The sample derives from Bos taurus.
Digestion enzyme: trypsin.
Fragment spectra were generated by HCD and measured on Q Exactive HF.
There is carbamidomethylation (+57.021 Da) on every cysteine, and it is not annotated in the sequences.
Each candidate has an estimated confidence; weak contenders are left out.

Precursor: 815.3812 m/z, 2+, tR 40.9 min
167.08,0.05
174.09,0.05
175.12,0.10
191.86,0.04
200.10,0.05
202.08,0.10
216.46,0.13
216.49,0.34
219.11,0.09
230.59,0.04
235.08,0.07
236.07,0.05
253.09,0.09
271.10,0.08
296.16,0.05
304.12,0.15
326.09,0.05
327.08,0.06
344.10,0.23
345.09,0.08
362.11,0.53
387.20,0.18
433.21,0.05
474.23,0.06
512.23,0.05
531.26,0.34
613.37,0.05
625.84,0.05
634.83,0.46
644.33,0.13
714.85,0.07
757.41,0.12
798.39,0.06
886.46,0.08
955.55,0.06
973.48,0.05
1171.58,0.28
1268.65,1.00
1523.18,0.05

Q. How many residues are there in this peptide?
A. 15 residues in total.

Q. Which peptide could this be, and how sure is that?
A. NSCPPTSELLGSPDR (99%)

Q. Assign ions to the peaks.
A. [(174.09, "a2"), (175.12, "y1"), (202.08, "b2"), (296.16, "internal PPT"), (344.10, "b3-H2O"), (345.09, "b3-NH3"), (362.11, "b3"), (387.20, "y3"), (474.23, "y4"), (531.26, "y5"), (634.83, "y12++"), (644.33, "y6"), (714.85, "y13++"), (757.41, "y7"), (886.46, "y8"), (973.48, "y9"), (1171.58, "y11"), (1268.65, "y12")]

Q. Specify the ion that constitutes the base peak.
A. m/z 1268.65 is due to y12, that is, the last 12 residues (PPTSELLGSPDR), charge 1+.

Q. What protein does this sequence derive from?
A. Glutathione peroxidase 3 (GPX3, P37141), residues 154 to 168.